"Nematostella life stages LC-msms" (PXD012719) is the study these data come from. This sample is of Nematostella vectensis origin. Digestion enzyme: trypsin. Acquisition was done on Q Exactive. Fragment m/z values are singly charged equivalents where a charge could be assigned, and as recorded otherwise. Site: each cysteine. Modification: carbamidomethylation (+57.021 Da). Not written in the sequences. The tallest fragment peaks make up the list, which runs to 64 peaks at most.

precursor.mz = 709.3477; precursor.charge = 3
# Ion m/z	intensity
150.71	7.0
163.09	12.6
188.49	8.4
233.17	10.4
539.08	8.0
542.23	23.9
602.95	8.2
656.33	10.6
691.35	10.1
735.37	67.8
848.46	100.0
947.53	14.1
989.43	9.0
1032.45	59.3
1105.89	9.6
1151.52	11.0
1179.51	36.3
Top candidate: (+43.01)-FVDHIFDDFVIDQMTLK
How sure: long shot, 35%
Competing matches: none of these - likely, 65%
Precursor neutral mass: 2125.021 Da
Peaks accounted for:
163.09: a1+
735.37: y6+
848.46: y7+
947.53: y8+
1032.45: b8+
1151.52: a9+
1179.51: b9+